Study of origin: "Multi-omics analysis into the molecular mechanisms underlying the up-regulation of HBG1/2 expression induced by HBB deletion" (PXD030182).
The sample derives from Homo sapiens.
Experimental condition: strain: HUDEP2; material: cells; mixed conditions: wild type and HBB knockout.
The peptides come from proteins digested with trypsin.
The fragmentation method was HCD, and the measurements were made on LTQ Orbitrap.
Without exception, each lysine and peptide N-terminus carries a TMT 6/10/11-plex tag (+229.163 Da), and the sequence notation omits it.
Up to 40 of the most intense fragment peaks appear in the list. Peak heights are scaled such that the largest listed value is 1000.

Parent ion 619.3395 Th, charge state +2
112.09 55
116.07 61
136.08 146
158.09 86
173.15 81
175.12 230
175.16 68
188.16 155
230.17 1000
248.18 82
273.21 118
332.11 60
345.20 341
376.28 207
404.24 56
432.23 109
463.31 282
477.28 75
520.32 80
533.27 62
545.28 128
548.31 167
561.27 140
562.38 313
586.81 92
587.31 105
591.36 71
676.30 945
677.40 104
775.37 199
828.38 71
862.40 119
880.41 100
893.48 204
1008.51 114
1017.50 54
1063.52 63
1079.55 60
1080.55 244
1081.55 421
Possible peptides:
* DSEDVSK (0.99)
Theoretical neutral mass: 1236.6603 Da | Precursor mass error: +3.3 ppm | Cleavages seen: 6 of 6 | Source protein: A-kinase anchor protein 12 (AKAP12, Q02952) | Residues: 111-117 | Taxon: Homo sapiens | Neutral mass: 1236.664 Da
Fragment assignments: 230.17 whole tag, 676.30 b4, 345.20 b1, 562.38 y3, 463.31 y2, 376.28 y1, 893.48 y6, 775.37 b5, 561.27 b3, 862.40 b6, 432.23 b2, 677.40 y4, 533.27 a3, 332.11 SED internal, 404.24 a2